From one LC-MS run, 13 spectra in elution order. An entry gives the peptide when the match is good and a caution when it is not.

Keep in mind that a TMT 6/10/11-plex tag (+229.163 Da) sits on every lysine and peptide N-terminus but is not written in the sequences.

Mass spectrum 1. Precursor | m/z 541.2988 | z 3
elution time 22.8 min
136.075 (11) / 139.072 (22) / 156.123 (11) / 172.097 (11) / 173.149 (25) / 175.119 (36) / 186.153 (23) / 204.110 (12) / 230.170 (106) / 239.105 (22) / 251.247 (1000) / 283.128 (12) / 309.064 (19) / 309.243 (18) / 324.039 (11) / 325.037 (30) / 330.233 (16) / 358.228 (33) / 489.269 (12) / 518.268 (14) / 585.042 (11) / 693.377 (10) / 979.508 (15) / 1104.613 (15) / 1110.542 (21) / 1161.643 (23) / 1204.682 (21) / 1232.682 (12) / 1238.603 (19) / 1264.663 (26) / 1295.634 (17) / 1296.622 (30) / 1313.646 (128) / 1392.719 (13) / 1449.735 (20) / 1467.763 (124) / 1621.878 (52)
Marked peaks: 175.119 [y1] | 230.170 [cleaved tag] | 330.233 [a1] | 358.228 [b1] | 489.269 [b2] | 518.268 [y5] | 1104.613 [b6] | 1161.643 [b7] | 1204.682 [a8] | 1232.682 [b8] | 1264.663 [y10] | 1621.878 [prec]
Candidate sequences:
* QMGSNKGASQR: moderate, 80%
* another sequence or form: very weak, 20%
Precursor neutral mass: 1620.875 Da

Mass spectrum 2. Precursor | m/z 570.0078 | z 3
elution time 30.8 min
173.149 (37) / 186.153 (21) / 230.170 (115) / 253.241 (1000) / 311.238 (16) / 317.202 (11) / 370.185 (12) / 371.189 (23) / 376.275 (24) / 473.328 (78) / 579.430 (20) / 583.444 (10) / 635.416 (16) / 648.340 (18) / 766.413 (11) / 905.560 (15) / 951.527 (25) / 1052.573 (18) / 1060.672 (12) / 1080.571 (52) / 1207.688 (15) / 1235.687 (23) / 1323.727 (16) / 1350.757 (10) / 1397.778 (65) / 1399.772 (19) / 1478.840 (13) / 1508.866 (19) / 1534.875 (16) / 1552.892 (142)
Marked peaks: 230.170 [cleaved tag] | 317.202 [b1] | 376.275 [y1] | 473.328 [y2] | 648.340 [b4] | 1060.672 [y5] | 1207.688 [a7] | 1235.687 [b7]
Candidate sequences:
* STTETKEPK: moderate, 75%
* another sequence or form: very weak, 25%
Precursor neutral mass: 1707.002 Da

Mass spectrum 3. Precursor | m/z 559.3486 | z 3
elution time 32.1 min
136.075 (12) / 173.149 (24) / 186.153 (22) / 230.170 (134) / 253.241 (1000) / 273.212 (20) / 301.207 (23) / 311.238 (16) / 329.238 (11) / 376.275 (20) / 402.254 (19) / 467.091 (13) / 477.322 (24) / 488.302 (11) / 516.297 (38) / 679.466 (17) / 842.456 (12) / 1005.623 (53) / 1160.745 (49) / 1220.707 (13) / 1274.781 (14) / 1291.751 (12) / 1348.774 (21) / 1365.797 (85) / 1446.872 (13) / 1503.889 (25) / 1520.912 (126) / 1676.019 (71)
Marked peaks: 230.170 [cleaved tag] | 273.212 [a1] | 301.207 [b1] | 376.275 [y1] | 402.254 [b2] | 477.322 [y2] | 488.302 [a3] | 516.297 [b3] | 842.456 [b6] | 1160.745 [y6] | 1274.781 [y7] | 1676.019 [prec]
Candidate sequences:
* ATNPTQKTK: strong, 90%
Intensity explained: 23%
Precursor neutral mass: 1675.024 Da

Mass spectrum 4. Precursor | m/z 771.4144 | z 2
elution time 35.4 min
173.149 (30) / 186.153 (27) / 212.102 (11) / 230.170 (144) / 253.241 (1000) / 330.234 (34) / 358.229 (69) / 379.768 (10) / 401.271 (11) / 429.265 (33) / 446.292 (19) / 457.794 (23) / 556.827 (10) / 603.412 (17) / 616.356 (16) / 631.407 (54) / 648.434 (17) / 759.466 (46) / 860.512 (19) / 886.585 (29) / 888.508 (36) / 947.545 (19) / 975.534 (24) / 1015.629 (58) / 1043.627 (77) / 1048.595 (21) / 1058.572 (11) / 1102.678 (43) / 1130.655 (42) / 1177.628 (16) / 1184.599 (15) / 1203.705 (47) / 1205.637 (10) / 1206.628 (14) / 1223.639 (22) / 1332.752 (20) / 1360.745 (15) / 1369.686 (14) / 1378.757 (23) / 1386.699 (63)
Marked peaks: 230.170 [cleaved tag] | 330.234 [a1] | 358.229 [b1] | 401.271 [a2] | 429.265 [b2] | 457.794 [b4++] | 556.827 [b6-H2O++] | 616.356 [b7++] | 1015.629 [a5] | 1043.627 [b5] | 1130.655 [b6] | 1184.599 [y8] | 1332.752 [a8] | 1360.745 [b8]
Candidate sequences:
* QAKQESTEY: very strong, 99%
Intensity explained: 26%
Precursor neutral mass: 1540.814 Da

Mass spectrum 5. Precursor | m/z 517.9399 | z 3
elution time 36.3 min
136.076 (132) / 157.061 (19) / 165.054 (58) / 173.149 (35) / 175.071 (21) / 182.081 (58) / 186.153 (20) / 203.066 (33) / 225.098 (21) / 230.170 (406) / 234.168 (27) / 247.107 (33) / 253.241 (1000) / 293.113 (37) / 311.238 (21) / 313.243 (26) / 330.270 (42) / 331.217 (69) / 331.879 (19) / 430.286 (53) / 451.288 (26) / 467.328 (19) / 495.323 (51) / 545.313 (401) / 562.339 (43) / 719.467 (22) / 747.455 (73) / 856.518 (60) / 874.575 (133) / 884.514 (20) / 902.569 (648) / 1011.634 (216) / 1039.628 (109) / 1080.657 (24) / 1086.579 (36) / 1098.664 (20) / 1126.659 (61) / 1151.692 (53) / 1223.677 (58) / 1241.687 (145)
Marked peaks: 136.076 [immonium Y] | 175.071 [SD-CO internal] | 182.081 [y1] | 203.066 [SD internal] | 225.098 [HS internal] | 230.170 [cleaved tag] | 293.113 [y2-H2O] | 331.217 [b1] | 430.286 [b2] | 467.328 [KH-CO internal] | 495.323 [KH internal] | 545.313 [b3] | 874.575 [a4] | 902.569 [b4] | 1011.634 [a5] | 1039.628 [b5] | 1098.664 [a6] | 1126.659 [b6] | 1223.677 [b7-H2O] | 1241.687 [b7]
Candidate sequences:
* TVDKHSDEY: very strong, 99%
Intensity explained: 62%
Precursor neutral mass: 1550.798 Da

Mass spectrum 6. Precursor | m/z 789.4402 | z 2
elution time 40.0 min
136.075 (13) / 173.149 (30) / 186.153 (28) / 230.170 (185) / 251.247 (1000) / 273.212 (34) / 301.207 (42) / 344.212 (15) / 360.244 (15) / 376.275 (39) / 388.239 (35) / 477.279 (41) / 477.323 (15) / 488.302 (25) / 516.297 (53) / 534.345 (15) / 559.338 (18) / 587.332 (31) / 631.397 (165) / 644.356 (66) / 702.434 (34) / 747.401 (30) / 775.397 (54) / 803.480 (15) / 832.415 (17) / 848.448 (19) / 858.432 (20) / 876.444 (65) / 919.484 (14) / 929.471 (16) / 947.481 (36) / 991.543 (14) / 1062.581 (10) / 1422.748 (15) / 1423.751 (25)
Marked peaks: 230.170 [cleaved tag] | 273.212 [a1] | 301.207 [b1] | 360.244 [a2] | 376.275 [y1] | 388.239 [b2] | 477.323 [y2] | 488.302 [a3] | 516.297 [b3] | 534.345 [y3] | 559.338 [a4] | 587.332 [b4] | 631.397 [y4] | 644.356 [b5] | 702.434 [y5] | 747.401 [a6] | 775.397 [b6] | 803.480 [y6] | 848.448 [a7] | 858.432 [b7-H2O] | 876.444 [b7] | 919.484 [a8] | 929.471 [b8-H2O] | 947.481 [b8] | 991.543 [y8] | 1062.581 [y9]
Candidate sequences:
* ASQAGMTAPGTK: very strong, 99%
Intensity explained: 47%
Precursor neutral mass: 1576.866 Da

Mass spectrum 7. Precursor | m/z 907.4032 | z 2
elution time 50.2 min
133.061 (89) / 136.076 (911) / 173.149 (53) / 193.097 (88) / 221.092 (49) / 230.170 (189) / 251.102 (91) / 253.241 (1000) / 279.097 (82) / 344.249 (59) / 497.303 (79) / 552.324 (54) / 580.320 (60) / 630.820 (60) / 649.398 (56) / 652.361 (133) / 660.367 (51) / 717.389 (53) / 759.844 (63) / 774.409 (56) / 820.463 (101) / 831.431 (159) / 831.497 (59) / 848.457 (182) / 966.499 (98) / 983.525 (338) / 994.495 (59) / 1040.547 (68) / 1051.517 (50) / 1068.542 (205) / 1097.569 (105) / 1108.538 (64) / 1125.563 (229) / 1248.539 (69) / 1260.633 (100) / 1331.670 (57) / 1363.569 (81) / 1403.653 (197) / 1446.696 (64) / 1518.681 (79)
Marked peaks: 133.061 [y2] | 136.076 [immonium Y] | 193.097 [YG-CO internal] | 221.092 [YG internal] | 230.170 [cleaved tag] | 251.102 [YD-CO internal] | 279.097 [YD internal] | 497.303 [b3-NH3] | 660.367 [b4-NH3] | 717.389 [b5-NH3] | 759.844 [b13++] | 774.409 [b6-NH3] | 820.463 [a7] | 831.431 [b7-NH3] | 848.457 [b7] | 994.495 [b8-NH3] | 1040.547 [a9] | 1051.517 [b9-NH3] | 1068.542 [b9] | 1097.569 [a10] | 1108.538 [b10-NH3] | 1125.563 [b10] | 1403.653 [b12] | 1518.681 [b13]
Candidate sequences:
* RGAYGGGYGGYDDYGG: strong, 90%
Intensity explained: 58%
Precursor neutral mass: 1812.792 Da

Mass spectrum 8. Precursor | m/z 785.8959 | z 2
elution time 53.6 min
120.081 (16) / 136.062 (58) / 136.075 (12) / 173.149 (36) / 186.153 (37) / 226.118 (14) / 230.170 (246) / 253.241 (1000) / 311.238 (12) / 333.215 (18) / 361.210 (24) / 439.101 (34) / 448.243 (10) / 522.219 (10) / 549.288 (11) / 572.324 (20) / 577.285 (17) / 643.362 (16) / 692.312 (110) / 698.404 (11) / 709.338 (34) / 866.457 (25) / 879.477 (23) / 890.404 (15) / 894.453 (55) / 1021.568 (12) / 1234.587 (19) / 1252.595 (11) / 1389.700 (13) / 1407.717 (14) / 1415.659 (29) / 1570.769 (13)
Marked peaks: 136.075 [immonium Y] | 230.170 [cleaved tag] | 333.215 [a1] | 361.210 [b1] | 448.243 [b2] | 522.219 [y4] | 549.288 [a3] | 577.285 [b3] | 692.312 [b4] | 879.477 [y5] | 1389.700 [b8]
Candidate sequences:
* MSEDKPQDY: strong, 90%
Intensity explained: 25%
Precursor neutral mass: 1569.777 Da

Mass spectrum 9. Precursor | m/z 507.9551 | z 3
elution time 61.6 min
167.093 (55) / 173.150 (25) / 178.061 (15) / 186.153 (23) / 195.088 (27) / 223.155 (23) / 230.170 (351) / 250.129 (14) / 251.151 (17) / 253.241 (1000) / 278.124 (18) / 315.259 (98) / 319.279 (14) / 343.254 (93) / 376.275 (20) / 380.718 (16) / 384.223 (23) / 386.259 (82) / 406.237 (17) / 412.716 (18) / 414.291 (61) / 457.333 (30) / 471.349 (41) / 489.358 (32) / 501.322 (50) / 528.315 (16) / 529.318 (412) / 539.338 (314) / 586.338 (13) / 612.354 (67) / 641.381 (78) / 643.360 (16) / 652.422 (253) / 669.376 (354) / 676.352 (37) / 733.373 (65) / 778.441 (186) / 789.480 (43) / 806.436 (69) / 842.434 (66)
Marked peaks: 230.170 [cleaved tag] | 315.259 [a1] | 343.254 [b1] | 414.291 [b2] | 501.322 [a3] | 529.318 [b3] | 539.338 [y2] | 612.354 [b4-CH4SO] | 652.422 [y3] | 669.376 [b5-CH4SO] | 676.352 [b4] | 733.373 [b5] | 789.480 [y4] | 806.436 [b6-CH4SO]
Candidate sequences:
* IADM[Oxidation]GHLKY: very strong, 99%
Intensity explained: 55%
Precursor neutral mass: 1520.843 Da

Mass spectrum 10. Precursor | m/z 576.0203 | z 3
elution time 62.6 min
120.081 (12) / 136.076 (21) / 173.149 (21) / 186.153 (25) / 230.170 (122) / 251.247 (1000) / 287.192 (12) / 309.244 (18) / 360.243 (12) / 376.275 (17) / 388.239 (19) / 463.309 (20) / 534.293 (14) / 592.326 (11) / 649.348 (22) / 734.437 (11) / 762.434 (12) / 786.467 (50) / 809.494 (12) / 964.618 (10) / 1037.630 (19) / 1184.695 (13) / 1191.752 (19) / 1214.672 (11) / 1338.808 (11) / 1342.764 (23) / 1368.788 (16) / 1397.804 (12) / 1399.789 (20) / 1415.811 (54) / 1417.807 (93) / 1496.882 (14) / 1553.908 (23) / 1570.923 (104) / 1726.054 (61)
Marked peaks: 120.081 [immonium F] | 230.170 [cleaved tag] | 287.192 [b1] | 360.243 [a2] | 376.275 [y1] | 388.239 [b2] | 463.309 [y2] | 592.326 [b4] | 649.348 [b5] | 734.437 [a6] | 762.434 [b6] | 964.618 [y5] | 1191.752 [y8] | 1338.808 [y9] | 1726.054 [prec]
Candidate sequences:
* GTFGGLGSKSK: strong, 90%
Intensity explained: 19%
Precursor neutral mass: 1725.039 Da

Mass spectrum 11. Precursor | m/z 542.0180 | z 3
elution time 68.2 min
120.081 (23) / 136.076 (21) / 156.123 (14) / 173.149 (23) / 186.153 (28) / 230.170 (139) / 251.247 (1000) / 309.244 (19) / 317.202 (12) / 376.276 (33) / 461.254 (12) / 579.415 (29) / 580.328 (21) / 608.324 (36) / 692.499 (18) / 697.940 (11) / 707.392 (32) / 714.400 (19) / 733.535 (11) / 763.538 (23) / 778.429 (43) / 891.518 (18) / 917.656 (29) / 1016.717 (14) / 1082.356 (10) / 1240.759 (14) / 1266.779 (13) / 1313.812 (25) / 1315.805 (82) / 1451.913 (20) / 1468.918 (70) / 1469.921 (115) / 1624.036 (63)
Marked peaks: 136.076 [immonium Y] | 230.170 [cleaved tag] | 317.202 [b1] | 376.276 [y1] | 707.392 [b4] | 733.535 [y2] | 778.429 [b5] | 891.518 [b6] | 917.656 [y4] | 1624.036 [prec]
Candidate sequences:
* SIYNALKK: strong, 90%
Intensity explained: 20%
Precursor neutral mass: 1623.032 Da

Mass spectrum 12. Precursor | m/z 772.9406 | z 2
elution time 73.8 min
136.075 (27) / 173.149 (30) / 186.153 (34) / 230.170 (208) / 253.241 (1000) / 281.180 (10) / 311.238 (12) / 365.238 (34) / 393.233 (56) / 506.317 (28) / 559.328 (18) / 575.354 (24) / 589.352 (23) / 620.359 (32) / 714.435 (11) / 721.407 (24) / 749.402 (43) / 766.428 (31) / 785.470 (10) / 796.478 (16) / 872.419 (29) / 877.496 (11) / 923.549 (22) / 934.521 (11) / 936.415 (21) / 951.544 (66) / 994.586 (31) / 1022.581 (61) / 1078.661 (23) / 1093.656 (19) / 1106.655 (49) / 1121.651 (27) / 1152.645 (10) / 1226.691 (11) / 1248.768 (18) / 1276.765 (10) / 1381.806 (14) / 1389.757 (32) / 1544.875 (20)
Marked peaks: 136.075 [immonium Y] | 230.170 [cleaved tag] | 365.238 [a1] | 393.233 [b1] | 506.317 [b2] | 589.352 [b6++] | 620.359 [b3] | 721.407 [a4] | 749.402 [b4] | 796.478 [y5] | 1078.661 [a5] | 1106.655 [b5] | 1152.645 [y8] | 1248.768 [a7] | 1276.765 [b7] | 1544.875 [prec]
Candidate sequences:
* YLNEKAVSY: very strong, 99%
Intensity explained: 29%
Precursor neutral mass: 1543.867 Da

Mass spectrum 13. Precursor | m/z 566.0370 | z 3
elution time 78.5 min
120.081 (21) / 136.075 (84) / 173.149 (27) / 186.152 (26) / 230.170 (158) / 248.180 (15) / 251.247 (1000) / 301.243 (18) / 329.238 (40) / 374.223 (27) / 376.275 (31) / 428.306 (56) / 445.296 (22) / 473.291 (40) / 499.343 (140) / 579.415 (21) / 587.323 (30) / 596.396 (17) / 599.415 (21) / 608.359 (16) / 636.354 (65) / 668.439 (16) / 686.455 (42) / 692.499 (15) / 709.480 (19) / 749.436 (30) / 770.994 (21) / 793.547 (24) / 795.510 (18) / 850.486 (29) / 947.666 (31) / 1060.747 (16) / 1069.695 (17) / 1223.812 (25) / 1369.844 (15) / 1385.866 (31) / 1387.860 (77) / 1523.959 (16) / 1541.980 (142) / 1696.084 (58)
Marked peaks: 136.075 [immonium Y] | 230.170 [cleaved tag] | 374.223 [b2] | 376.275 [y1] | 445.296 [a3] | 473.291 [b3] | 608.359 [a4] | 636.354 [b4] | 749.436 [b5] | 850.486 [b6] | 947.666 [y4] | 1060.747 [y5] | 1223.812 [y6] | 1696.084 [prec]
Candidate sequences:
* GSVYITLKK: strong, 95%
Intensity explained: 25%
Precursor neutral mass: 1695.089 Da

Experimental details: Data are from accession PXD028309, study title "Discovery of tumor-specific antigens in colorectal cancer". The analysed material came from Homo sapiens. Experimental condition: material: colon tissue (tumor and matched normal adjacent tissue); clinical group: colorectal cancer patient; extract: MHC class I immunoprecipitation (W6/32); tmt channels: normal adjacent tissue (126) and tumor (127N). Digestion of the proteins employed trypsin. MS/MS acquired on Orbitrap Exploris 480.